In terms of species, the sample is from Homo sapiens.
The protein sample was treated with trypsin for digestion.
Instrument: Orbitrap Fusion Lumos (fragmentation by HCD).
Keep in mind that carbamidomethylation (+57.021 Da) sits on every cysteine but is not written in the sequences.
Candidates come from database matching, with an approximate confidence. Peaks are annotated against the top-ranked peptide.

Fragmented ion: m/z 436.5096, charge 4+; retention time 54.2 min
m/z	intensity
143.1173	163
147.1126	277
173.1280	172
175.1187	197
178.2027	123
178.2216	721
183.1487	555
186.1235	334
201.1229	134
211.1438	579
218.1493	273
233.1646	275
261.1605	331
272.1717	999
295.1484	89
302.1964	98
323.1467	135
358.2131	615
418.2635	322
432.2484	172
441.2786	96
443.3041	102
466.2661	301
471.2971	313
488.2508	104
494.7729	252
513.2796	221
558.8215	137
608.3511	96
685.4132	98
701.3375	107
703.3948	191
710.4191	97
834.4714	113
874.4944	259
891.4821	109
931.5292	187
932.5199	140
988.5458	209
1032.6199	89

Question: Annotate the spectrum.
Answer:
147.11 → y1 +K
218.15 → y2 +A
418.26 → y4 +SL
834.47 → y7 +SSK(gg)
891.48 → y8 +G
988.55 → y9 +P
494.77 → y9++
558.82 → y10++ +K
211.14 → b2 +PL
358.21 → b3 +F
471.30 → b4 +L
201.12 → y2-NH3
183.15 → a2
443.30 → a4
432.25 → parent-NH3++++
186.12 → int GK
233.16 → int LF-CO
261.16 → int LF

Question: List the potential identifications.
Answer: PLFLVGKPGSSK(gg)SLAK
Assignment confidence: 99%